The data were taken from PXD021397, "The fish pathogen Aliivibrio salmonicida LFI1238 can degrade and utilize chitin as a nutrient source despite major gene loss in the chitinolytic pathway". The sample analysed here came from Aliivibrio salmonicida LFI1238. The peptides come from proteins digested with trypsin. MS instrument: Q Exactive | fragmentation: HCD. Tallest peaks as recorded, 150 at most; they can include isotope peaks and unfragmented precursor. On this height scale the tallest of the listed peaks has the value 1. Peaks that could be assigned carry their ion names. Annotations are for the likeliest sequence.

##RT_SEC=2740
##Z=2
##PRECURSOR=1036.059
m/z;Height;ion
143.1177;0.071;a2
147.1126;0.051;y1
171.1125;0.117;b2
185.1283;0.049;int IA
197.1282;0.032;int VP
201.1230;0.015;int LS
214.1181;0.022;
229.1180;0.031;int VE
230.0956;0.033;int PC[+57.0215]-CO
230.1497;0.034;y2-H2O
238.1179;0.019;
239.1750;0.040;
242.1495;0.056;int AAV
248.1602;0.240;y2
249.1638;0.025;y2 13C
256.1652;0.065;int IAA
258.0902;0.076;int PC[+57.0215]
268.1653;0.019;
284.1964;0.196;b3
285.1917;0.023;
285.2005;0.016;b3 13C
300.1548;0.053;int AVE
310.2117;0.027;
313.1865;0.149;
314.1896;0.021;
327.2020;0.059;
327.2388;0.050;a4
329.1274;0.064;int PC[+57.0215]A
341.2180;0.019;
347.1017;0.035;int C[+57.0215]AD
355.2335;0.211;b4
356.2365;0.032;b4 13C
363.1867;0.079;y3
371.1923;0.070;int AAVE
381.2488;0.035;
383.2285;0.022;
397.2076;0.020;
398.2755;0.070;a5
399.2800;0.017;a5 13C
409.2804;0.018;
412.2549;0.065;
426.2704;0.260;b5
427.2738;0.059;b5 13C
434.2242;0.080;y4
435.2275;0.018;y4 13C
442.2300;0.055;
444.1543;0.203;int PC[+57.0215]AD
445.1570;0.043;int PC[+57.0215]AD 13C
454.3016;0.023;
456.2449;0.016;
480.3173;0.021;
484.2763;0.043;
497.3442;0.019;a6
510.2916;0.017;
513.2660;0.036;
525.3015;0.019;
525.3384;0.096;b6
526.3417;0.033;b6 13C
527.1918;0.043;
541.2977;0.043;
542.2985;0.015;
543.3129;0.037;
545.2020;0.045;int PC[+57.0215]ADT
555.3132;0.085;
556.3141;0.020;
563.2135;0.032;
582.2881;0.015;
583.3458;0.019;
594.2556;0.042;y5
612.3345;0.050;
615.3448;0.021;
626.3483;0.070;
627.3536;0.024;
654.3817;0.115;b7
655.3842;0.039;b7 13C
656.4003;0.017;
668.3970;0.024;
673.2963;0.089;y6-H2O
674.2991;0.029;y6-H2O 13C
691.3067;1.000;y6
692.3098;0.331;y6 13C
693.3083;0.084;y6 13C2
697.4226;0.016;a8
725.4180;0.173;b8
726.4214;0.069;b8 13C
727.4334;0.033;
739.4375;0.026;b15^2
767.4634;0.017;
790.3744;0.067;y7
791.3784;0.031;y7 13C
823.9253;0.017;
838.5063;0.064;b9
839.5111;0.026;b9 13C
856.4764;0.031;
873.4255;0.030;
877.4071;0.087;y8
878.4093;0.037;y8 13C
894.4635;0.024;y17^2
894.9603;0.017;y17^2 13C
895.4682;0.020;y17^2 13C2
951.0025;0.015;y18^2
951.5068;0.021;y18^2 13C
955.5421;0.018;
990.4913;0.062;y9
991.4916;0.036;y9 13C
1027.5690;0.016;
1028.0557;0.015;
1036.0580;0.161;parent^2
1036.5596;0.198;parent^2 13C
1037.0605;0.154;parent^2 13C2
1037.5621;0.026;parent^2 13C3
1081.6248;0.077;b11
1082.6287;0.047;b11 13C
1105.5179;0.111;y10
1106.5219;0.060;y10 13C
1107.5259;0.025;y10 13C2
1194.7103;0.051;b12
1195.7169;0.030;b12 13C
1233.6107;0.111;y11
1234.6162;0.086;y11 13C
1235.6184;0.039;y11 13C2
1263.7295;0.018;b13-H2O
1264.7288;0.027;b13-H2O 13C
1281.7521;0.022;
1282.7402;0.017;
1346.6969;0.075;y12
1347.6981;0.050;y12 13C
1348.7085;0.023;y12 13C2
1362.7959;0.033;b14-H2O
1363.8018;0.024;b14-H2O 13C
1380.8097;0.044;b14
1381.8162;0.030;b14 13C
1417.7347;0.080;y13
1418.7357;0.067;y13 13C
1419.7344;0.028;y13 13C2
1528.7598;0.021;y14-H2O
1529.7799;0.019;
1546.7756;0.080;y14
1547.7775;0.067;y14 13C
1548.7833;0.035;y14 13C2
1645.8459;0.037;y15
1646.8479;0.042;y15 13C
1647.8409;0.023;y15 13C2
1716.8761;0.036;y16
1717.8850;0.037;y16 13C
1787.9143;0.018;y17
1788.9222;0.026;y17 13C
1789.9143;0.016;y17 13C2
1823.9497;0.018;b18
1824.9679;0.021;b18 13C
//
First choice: AVIAAVEALKDLSVPC[+57.0215]ADTK - 99%
Matched intensity: 83%
Bond coverage: 18 of 19
From protein: Chaperonin GroEL (groL1, B6ENX0)
Measured neutral mass: 2070.103 Da
Residues the ladder does not order: A1-V2